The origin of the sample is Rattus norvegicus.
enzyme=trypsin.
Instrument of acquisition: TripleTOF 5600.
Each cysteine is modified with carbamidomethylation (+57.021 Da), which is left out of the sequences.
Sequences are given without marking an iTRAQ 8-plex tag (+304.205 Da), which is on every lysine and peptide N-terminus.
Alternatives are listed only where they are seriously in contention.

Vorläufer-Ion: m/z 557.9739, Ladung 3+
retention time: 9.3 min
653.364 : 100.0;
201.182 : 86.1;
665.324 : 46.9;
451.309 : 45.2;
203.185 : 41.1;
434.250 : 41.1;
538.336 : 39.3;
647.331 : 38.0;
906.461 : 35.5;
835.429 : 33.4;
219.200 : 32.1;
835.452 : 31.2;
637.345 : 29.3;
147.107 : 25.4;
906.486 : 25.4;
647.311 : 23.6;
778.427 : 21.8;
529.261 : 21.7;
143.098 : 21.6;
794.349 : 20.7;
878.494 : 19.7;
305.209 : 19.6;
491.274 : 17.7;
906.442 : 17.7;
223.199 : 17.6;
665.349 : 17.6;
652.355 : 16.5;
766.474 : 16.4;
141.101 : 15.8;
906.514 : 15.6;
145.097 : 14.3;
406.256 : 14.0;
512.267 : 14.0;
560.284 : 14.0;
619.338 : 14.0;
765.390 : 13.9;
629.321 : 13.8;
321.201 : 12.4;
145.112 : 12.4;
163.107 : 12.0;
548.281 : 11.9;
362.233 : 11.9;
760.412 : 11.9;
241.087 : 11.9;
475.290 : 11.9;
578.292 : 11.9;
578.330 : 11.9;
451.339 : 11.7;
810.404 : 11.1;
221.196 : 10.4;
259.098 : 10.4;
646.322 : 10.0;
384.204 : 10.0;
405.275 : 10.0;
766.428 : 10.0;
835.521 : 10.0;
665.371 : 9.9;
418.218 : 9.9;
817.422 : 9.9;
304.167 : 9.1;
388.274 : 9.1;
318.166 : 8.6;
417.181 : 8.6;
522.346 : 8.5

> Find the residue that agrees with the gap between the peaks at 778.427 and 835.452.
Gap 57.025: glycine (G), residue mass 57.021.

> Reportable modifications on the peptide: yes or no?
None.

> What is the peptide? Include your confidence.
EGSSIGAIDSK (confident, 99%)

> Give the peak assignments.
{"y1": 451.309, "y4": 766.474, "b1": 434.250, "b2": 491.274, "b4": 665.349, "b5": 778.427, "b6": 835.452, "b7": 906.486, "b4-H2O": 647.331, "b5-H2O": 760.412, "b6-H2O": 817.422, "a1": 406.256, "a4": 637.345, "a7": 878.494}

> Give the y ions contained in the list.
y1 and y4.

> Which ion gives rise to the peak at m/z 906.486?
What appears at m/z 906.486 is b7, namely the first 7 residues (EGSSIGA), charge 1+.